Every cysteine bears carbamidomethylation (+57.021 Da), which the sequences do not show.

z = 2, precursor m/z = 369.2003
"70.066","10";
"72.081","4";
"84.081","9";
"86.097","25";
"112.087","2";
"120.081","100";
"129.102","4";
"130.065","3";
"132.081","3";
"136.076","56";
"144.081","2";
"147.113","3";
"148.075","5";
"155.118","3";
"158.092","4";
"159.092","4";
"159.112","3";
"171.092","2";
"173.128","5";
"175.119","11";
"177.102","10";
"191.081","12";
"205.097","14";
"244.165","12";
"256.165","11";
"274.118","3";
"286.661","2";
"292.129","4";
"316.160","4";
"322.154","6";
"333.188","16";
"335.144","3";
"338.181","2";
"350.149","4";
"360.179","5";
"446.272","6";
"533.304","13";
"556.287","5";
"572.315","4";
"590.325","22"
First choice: FGSIGTR (0.99)
PTMs: none
Error: -1.0 ppm
Bond coverage: 5 of 6
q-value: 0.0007
Order taken from the database: G5-T6
Peak labels: 120.08: F immonium, 86.10: L/I immonium, 590.33: y6, 333.19: y3, 205.10: b2, 533.30: y5, 175.12: y1, 177.10: a2, 446.27: y4, 572.32: y6-H2O, 158.09: y1-NH3, 316.16: y3-NH3, 292.13: b3, 274.12: b3-H2O, 112.09: R-NH3 immonium, 286.66: y6-H2O++

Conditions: The sample: method: data-dependent acquisition. Digestion protease: trypsin. Fragmentation technique: HCD.